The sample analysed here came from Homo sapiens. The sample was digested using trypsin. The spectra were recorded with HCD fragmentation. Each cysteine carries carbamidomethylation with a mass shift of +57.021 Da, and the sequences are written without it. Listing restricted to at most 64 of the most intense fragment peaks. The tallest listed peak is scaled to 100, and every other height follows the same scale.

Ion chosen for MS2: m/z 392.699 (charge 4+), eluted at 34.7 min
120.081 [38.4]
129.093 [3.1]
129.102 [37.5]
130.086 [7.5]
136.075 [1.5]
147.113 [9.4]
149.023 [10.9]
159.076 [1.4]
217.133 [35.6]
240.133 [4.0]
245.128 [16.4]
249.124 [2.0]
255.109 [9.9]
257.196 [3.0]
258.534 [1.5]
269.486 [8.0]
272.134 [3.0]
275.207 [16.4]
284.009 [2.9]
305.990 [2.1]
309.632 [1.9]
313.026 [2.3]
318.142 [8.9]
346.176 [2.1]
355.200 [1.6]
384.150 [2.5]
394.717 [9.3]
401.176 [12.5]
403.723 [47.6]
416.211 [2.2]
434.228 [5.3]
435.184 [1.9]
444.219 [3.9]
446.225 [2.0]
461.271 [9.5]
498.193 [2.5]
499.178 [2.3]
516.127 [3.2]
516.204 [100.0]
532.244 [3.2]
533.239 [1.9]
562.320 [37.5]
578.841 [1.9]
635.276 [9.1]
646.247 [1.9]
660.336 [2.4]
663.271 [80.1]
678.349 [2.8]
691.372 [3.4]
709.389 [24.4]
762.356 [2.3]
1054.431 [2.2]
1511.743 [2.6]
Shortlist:
1. DREDFVPFTGEKK, probability 0.99
Modifications: none | Monoisotopic mass: 1566.7678 Da | Intensity explained: 89% | Cleavages seen: 10 of 12 | From protein: Tropomodulin-2 (TMOD2, Q9NZR1) | Location: 82-94 | Taxon: Homo sapiens | Measured neutral mass: 1566.767 Da | Residues the ladder does not order: D1-R2, G10-E11
Peak annotations: imm(F) (120.081); y1-H2O (129.102); y1-NH3 (130.086); y1 (147.113); TG internal (159.076); PF-CO internal (217.133); PF internal (245.128); FT internal (249.124); b2-NH3 (255.109); y2-H2O (257.196); y7+++ (269.486); b2 (272.134); y2 (275.207); PFT internal (346.176); y6++ (355.200); b3-NH3 (384.150); y7-H2O++ (394.717); b3 (401.176); y7++ (403.723); TGEK internal (416.211); FTGE internal (435.184); y4 (461.271); b4-H2O (498.193); b4-NH3 (499.178); b4 (516.204); PFTGE internal (532.244); y5 (562.320); a5 (635.276); b5-NH3 (646.247); PFTGEK internal (660.336); b5 (663.271); y6-H2O (691.372); y6 (709.389)